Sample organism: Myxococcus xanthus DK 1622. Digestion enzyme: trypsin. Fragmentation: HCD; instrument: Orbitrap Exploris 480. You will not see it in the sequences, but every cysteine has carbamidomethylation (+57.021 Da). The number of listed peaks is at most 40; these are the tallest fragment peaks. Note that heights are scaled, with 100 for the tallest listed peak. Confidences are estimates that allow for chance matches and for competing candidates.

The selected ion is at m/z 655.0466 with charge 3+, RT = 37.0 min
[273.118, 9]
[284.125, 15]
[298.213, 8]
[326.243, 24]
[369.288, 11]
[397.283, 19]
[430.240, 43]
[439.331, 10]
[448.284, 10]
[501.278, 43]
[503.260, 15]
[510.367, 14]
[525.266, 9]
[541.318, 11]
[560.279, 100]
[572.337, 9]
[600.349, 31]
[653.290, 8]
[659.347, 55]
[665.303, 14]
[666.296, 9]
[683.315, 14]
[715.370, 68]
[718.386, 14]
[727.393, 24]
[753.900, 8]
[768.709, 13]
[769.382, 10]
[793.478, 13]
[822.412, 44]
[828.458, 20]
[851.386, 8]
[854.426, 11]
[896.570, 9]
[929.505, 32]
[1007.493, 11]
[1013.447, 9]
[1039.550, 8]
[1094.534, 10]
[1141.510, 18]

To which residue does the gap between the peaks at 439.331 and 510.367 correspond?
Observed 71.036, residue mass 71.037, matched to alanine (A).

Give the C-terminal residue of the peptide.
Arginine, i.e. R.

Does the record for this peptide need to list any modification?
No, none.

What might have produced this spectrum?
VLLLAPADLQTLDVAPSAR
Confidence: near certain

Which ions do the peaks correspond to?
mz,ion
715.370,y_7
430.240,y_4
501.278,y_5
929.505,y_9
600.349,y_6
326.243,b_3
727.393,y_14^2+
828.458,y_8
284.125,internal-PAD
718.386,y_14-H2O^2+
510.367,b_5
793.478,b_8
439.331,b_4
525.266,internal-PADLQ
1039.550,y_10-H2O
753.900,y_15-H2O^2+
298.213,internal-LLA
Probable second peptide in the scan: NAHSATTWSGQYVGGAEAR (3+, m/z 654.97): y_5 503.260, y_6 560.279, y_7 659.347, b_7 683.315, y_8 822.412, y_10 1007.493, b_10 1013.447, b_11 1141.510